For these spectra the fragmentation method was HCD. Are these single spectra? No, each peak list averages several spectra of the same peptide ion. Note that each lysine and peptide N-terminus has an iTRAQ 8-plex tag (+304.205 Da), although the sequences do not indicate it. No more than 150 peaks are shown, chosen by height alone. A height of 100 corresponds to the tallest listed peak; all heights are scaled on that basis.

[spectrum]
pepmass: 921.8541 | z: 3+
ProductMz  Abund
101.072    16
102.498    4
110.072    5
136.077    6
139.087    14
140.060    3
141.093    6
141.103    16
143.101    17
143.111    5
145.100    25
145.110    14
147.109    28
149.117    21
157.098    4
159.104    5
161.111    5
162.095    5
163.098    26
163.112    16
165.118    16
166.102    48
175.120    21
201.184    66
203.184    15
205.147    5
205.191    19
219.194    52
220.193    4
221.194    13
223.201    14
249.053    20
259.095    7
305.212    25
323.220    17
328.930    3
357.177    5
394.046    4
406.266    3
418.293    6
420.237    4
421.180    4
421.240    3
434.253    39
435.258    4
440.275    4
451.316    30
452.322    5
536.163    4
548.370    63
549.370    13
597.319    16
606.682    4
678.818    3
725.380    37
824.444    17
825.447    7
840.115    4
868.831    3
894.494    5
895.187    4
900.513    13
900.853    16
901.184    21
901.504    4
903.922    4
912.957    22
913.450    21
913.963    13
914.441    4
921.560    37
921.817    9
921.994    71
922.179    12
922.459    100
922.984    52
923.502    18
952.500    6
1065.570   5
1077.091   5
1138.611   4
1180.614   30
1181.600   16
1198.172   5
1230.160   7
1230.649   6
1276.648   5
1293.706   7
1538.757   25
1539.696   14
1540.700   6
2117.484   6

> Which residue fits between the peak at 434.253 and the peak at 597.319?
A difference of 163.066 is observed; it matches tyrosine (Y), residue mass 163.063.

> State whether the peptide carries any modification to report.
Yes. Reportable: oxidation on M10.

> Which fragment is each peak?
451.316  y1 +K
548.370  y2 +P
434.253  b1 +E
597.319  b2 +Y
725.380  b3 +Q
824.444  b4 +V
952.500  b5 +Q
1065.570  b6 +L
1180.614  b7 +D
1293.706  b8 +I
1276.648  b8-NH3
406.266  a1
900.513  precursor-CH4SO+++
357.177  internal QLD
101.072  immonium Q
136.077  immonium Y
305.212  tag ion
435.258  b1 M+1
452.322  y1 M+1
549.370  y2 M+1
825.447  b4 M+1
900.853  precursor-CH4SO+++ M+1
901.184  precursor-CH4SO+++ M+2
901.504  precursor-CH4SO+++ M+3
1181.600  b7 M+1

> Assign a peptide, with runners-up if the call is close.
EYQVQLDIAM[+15.9949]QSGKPK 0.99